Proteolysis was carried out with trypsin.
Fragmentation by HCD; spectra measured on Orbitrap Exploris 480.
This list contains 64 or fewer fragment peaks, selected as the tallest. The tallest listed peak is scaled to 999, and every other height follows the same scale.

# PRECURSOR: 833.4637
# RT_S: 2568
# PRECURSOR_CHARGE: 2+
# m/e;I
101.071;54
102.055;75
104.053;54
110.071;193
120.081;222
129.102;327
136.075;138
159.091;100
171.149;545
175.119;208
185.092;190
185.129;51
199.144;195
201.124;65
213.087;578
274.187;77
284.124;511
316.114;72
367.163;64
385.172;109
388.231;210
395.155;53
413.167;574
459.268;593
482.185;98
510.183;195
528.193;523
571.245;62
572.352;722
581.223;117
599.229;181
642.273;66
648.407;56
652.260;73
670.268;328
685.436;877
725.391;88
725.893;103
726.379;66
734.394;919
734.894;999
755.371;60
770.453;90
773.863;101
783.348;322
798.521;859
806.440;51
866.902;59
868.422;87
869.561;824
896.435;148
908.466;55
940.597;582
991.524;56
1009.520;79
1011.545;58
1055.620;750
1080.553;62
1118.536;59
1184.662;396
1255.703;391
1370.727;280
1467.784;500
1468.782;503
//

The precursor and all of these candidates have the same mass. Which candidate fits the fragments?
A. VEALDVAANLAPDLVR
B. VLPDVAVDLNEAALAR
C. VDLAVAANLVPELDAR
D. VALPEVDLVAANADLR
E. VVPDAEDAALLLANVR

Choice E, VVPDAEDAALLLANVR.

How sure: 0.99
Ion assignments: y1 175.12, y2 274.19, y3 388.23, y4 459.27, y5 572.35, y6 685.44, y7 798.52, y8 869.56, y9 940.60, y10 1055.62, y11 1184.66, y12 1255.70, y13 1370.73, y14 1467.78, y14++ 734.39, b2 199.14, y14-H2O++ 725.39, a2 171.15, int PD-CO 185.09, int AL 185.13, int PD 213.09, int PDA 284.12, int DAE 316.11, int PDAE 413.17, int PDAED 528.19, int PDAEDA 599.23, immonium E 102.06, y14-H2O++ M+1 725.89, y14++ M+1 734.89, y14 M+1 1468.78